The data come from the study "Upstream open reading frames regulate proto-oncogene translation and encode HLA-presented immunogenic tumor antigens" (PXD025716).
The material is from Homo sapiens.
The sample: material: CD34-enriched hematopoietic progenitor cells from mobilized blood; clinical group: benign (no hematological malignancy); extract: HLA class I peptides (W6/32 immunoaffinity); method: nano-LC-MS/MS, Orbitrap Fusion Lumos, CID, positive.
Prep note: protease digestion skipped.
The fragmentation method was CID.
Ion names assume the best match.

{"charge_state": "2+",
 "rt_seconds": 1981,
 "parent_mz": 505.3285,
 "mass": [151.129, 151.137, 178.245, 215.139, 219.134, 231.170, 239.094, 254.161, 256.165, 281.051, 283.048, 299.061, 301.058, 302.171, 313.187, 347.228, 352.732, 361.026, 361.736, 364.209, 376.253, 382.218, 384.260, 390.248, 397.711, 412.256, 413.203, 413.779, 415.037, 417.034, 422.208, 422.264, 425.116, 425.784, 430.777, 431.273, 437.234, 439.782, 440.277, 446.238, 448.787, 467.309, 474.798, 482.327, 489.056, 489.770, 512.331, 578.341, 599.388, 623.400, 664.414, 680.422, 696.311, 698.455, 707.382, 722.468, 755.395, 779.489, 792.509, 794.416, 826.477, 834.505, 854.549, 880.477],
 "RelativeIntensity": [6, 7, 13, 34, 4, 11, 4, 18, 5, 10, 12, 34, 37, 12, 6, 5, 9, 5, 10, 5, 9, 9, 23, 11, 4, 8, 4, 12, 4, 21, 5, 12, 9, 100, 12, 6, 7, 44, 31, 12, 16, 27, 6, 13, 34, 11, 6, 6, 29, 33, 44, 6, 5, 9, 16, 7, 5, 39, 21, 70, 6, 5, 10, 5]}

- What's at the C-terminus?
  Leucine or isoleucine, i.e. L/I.

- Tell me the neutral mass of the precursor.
  1008.642 Da, the result of (m/z minus 1.00728) times 2.

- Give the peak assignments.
  y2+ at 231.170, b2+ at 254.161, b3+ at 382.218, b5+ at 623.400, b6+ at 680.422, b7+ at 779.489, b7++ at 390.248, b8++ at 439.782, b3-H2O+ at 364.209, b8-H2O++ at 430.777, b8-NH3++ at 431.273

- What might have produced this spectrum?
    RPQLKGVVL (prob. 0.99)

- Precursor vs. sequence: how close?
  The computed m/z is 505.3295; the error is therefore -1.9 ppm.

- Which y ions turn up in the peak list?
  y2.

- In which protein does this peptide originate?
  Small ribosomal subunit protein uS12m (MRPS12, O15235), residues 55 to 63.

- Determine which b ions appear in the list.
  b2, b3, b5, b6, b7 and b8.